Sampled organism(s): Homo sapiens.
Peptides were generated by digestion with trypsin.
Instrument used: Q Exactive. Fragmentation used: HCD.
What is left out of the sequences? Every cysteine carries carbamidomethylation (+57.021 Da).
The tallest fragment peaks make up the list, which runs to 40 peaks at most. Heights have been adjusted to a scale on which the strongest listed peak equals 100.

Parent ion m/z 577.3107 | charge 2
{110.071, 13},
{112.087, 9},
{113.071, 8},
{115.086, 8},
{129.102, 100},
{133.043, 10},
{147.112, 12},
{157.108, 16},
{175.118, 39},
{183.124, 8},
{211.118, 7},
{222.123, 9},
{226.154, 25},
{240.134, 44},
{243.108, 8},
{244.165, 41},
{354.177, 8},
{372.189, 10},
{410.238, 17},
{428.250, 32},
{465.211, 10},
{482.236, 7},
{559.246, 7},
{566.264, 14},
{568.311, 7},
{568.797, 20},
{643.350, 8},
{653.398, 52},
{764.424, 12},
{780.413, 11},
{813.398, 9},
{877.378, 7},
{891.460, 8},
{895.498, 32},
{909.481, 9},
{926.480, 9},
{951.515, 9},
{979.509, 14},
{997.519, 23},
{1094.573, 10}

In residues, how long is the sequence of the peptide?
Residues: 10.

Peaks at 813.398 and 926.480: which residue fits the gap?
The residue mass of leucine or isoleucine (L/I) is 113.084, which matches the gap of 113.082.

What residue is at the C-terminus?
R, arginine.

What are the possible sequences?
RALSSQHQAR
Confidence: high

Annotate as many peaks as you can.
110.071 imm H | 112.087 imm R-NH3 | 157.108 y1-H2O | 175.118 y1 | 211.118 b2-NH3 | 568.311 parent-H2O^2 | 568.797 parent-NH3^2 | 643.350 b6 | 780.413 b7 | 813.398 y7 | 926.480 y8 | 951.515 a9 | 979.509 b9 | 997.519 y9

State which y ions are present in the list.
y1, y7, y8 and y9.